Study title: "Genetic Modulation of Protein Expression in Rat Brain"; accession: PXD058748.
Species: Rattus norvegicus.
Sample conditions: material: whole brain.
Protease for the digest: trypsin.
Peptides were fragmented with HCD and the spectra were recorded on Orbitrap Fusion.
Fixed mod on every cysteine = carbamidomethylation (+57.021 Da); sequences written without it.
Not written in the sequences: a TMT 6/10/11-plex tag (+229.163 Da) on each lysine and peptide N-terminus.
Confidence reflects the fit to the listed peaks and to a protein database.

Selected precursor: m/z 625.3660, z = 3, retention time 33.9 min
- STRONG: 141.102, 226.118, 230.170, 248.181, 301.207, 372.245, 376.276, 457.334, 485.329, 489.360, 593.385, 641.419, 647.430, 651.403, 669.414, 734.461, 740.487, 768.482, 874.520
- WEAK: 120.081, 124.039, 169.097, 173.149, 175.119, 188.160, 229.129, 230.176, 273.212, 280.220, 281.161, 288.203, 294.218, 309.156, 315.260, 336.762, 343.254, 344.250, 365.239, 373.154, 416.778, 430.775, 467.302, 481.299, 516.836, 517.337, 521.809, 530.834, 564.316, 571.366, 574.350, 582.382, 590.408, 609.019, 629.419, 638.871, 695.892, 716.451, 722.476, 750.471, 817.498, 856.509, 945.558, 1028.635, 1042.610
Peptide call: AALPSVPAGM(ox)SGTLK (0.99)
Error: +0.7 ppm
Explained intensity: 75%
Bond coverage: 11 of 14
Peak labels:
| m/z | ion |
|---|---|
| 376.28 | y1 |
| 489.36 | y2 |
| 590.41 | y3 |
| 647.43 | y4 |
| 734.46 | y5 |
| 301.21 | b1 |
| 372.25 | b2 |
| 485.33 | b3 |
| 582.38 | b4 |
| 669.41 | b5 |
| 768.48 | b6 |
| 629.42 | y4-H2O |
| 716.45 | y5-H2O |
| 817.50 | y6-CH4SO |
| 874.52 | y7-CH4SO |
| 945.56 | y8-CH4SO |
| 1042.61 | y9-CH4SO |
| 651.40 | b5-H2O |
| 750.47 | b6-H2O |
| 273.21 | a1 |
| 344.25 | a2 |
| 457.33 | a3 |
| 641.42 | a5 |
| 740.49 | a6 |
| 141.10 | internal PA-CO |
| 169.10 | internal PA |
| 226.12 | internal PAG |
| 373.15 | internal PAGM(ox) |
| 230.17 | tag ion |